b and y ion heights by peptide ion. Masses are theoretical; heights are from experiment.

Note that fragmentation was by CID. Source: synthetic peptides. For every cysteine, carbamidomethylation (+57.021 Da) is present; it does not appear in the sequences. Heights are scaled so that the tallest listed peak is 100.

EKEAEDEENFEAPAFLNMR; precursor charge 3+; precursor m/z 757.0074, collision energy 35
306.1594 2 y2
351.6507 1 b6²⁺
387.1874 2 b3
420.2024 12 y3
424.7260 59 y7²⁺
458.2245 3 b4
460.2446 20 y8²⁺
524.7659 2 y9²⁺
533.2864 15 y4
537.7147 4 b9²⁺
587.2672 4 b5
598.3000 5 y10²⁺
611.2490 11 b10²⁺
655.3215 4 y11²⁺
675.7703 25 b11²⁺
680.3549 21 y5
702.2941 27 b6
711.2888 79 b12²⁺
719.8428 5 y12²⁺
751.3920 9 y6
795.3337 7 b14²⁺
831.3367 2 b7
841.8776 2 y14²⁺
848.4447 100 y7
868.8679 6 b15²⁺
906.3989 2 y15²⁺
919.4818 25 y8
925.4100 7 b16²⁺
941.9174 2 y16²⁺
960.3793 4 b8
982.4315 2 b17²⁺
1006.4387 2 y17²⁺
1047.9517 1 b18²⁺
1048.5244 14 y9
1074.4222 3 b9
1221.4906 5 b10
1309.6357 1 y11
1350.5332 7 b11
1421.5703 16 b12

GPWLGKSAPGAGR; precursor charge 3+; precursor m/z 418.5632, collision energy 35
155.0815 4 b2
229.1295 74 y5²⁺
232.1404 2 y2
264.6481 2 y6²⁺
303.1775 4 y3
320.1843 2 b6²⁺
341.1608 18 b3
360.1990 22 y4
372.2116 2 y8²⁺
399.2189 43 b8²⁺
400.7223 58 y9²⁺
447.7452 5 b9²⁺
454.2449 19 b4
457.2518 100 y5
476.2560 2 b10²⁺
511.2664 3 b5
528.2889 1 y6
550.3040 37 y11²⁺
615.3209 2 y7
639.3613 3 b6
797.4304 25 b8

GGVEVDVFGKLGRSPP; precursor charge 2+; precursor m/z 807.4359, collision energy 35
300.1554 4 y3
343.1612 4 b4
442.2296 3 b5
456.2565 7 y4
479.7771 1 y9²⁺
494.7585 4 b10²⁺
513.2780 33 y5
529.3113 8 y10²⁺
551.3006 1 b11²⁺
557.2566 12 b6
586.8248 6 y11²⁺
626.3621 43 y6
636.3589 19 y12²⁺
656.3250 19 b7
657.8619 29 b13²⁺
700.8802 16 y13²⁺
701.3779 13 b14²⁺
749.9042 74 b15²⁺
750.4145 31 y14²⁺
754.4570 19 y7
778.9252 100 y15²⁺
811.4785 2 y8
860.4149 4 b9
958.5469 53 y9
988.5098 7 b10
1057.6152 29 y10
1101.5939 19 b11
1158.6154 9 b12
1172.6422 25 y11
1271.7107 6 y12
1314.7164 12 b13
1400.7533 3 y13
1401.7485 35 b14
1498.8013 2 b15

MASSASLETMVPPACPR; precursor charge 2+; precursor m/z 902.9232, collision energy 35
432.2024 5 y3
600.2922 2 y5
697.3450 100 y6
777.3447 2 b8
796.4134 13 y7
801.8843 1 y15²⁺
878.3924 3 b9
927.4539 3 y8
1009.4329 5 b10
1028.5016 5 y9
1108.5013 37 b11
1157.5442 4 y10
1205.5541 1 b12
1357.6603 1 y12
1373.6439 4 b14
1533.6746 2 b15

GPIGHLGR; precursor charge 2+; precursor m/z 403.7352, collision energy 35
155.0815 21 b2
175.1190 10 y1
232.1404 13 y2
241.6453 7 y4²⁺
268.1656 7 b3
270.1561 12 y5²⁺
288.1686 1 b6²⁺
325.1870 8 b4
326.6981 13 y6²⁺
345.2245 22 y3
375.2245 19 y7²⁺
462.2459 11 b5
482.2834 32 y4
539.3049 100 y5
575.3300 8 b6
632.3515 3 b7
652.3889 25 y6

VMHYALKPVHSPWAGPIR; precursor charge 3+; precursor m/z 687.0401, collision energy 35
221.6423 5 y4²⁺
301.6414 7 b5²⁺
350.2005 9 y6²⁺
368.1751 30 b3
385.2558 2 y3
398.7269 16 y7²⁺
422.2309 5 b7²⁺
442.2773 23 y4
470.7573 2 b8²⁺
510.7723 16 y9²⁺
513.3143 16 y5
520.2915 7 b9²⁺
531.2384 23 b4
588.8210 25 b10²⁺
602.2755 20 b5
608.8329 27 y11²⁺
632.3370 82 b11²⁺
672.8804 34 y12²⁺
680.8633 34 b12²⁺
699.3937 11 y6
715.3596 23 b6
729.4224 23 y13²⁺
764.9410 55 y14²⁺
773.9030 9 b13²⁺
796.4464 89 y7
809.4216 16 b14²⁺
837.9323 25 b15²⁺
843.4545 9 b7
846.4727 100 y15²⁺
883.4785 43 y8
886.4587 5 b16²⁺
915.0021 36 y16²⁺
943.0007 5 b17²⁺
980.5223 2 y17²⁺
1020.5374 5 y9
1039.5757 9 b9
1176.6346 7 b10
1216.6586 11 y11
1263.6666 7 b11

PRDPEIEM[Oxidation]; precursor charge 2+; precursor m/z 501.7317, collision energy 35
166.0532 42 y1
254.1611 8 b2
295.0958 19 y2
298.1454 2 b5²⁺
354.6874 5 b6²⁺
369.1881 16 b3
408.1799 13 y3
419.2087 34 b7²⁺
453.2053 4 y7²⁺
466.2408 5 b4
595.2834 28 b5
634.2753 11 y5
708.3675 100 b6
749.3022 5 y6
837.4101 99 b7

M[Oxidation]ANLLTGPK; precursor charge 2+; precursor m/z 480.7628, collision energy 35
147.1128 5 y1
219.0798 44 b2
244.1656 9 y2
301.1870 47 y3
314.7050 2 y6²⁺
333.1227 18 b3
371.7265 11 y7²⁺
402.2347 58 y4
407.2451 2 y8²⁺
446.2068 27 b4
515.3188 49 y5
559.2908 15 b5
628.4028 47 y6
660.3385 7 b6
717.3600 9 b7
742.4457 100 y7
813.4828 20 y8
814.4128 13 b8